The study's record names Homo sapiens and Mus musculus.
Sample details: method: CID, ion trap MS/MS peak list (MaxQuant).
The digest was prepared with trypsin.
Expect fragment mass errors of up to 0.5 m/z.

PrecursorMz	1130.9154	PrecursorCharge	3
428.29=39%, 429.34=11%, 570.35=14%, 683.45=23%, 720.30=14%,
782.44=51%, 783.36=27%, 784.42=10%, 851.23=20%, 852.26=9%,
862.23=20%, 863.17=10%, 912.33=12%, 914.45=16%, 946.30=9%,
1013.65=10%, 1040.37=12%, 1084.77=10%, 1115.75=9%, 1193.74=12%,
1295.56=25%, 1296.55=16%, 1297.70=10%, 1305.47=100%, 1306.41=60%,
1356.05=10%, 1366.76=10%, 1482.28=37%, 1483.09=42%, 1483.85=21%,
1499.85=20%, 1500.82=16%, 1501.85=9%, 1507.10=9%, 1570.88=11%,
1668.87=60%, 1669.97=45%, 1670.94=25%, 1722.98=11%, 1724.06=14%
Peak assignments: 428.29 y4; 914.45 y8; 1013.65 y9; 1722.98 y17; 862.23 y17++; 1084.77 y22++; 1305.47 y27++; 570.35 b5; 683.45 b6; 782.44 b7; 1668.87 b17; 1482.28 b30++; 429.34 y4 isotope; 783.36 b7 isotope; 1669.97 b17 isotope; 1724.06 y17 isotope
Candidate: [+57.0215]-IQDVGLVPMGGVMSGAVPAAAAQEAVEEDIPIAK (confidence 40%)